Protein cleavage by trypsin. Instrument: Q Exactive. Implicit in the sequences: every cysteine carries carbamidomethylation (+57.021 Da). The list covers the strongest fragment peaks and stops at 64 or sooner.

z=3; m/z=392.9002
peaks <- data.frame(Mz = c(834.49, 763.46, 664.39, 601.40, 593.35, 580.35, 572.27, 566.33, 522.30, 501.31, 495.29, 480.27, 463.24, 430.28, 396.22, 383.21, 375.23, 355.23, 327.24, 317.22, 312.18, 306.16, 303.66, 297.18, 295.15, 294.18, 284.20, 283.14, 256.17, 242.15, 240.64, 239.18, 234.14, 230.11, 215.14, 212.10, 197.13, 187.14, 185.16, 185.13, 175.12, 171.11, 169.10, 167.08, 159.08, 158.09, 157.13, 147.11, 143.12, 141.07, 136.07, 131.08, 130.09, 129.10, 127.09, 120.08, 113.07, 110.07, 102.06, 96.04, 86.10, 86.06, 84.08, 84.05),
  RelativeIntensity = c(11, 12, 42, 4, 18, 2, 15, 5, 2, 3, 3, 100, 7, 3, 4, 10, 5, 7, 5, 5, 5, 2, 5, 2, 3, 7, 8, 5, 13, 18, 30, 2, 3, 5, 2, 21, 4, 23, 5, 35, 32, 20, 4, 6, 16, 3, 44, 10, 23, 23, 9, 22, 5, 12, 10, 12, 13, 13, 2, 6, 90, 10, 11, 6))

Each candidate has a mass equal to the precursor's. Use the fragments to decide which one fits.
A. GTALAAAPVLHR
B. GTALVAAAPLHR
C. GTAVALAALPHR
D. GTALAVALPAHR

D, namely GTALAVALPAHR. Ion matches (b and y): 6 for A, 8 for B, 7 for C and 12 for D.

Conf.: high
Assigned peaks:
175.12 → y1
312.18 → y2
383.21 → y3
480.27 → y4
240.64 → y4^2
593.35 → y5
297.18 → y5^2
664.39 → y6
763.46 → y7
834.49 → y8
159.08 → b2
230.11 → b3
158.09 → y1-NH3
295.15 → y2-NH3
463.24 → y4-NH3
141.07 → b2-H2O
212.10 → b3-H2O
495.29 → b6-H2O
566.33 → b7-H2O
131.08 → a2
143.12 → AV-CO internal
157.13 → AL-CO internal
169.10 → PA internal
171.11 → AV internal
185.13 → AL internal
242.15 → AVA internal
256.17 → ALA internal
284.20 → LAV internal
306.16 → PAH internal
355.23 → ALAV internal
86.10 → immonium L/I
110.07 → immonium H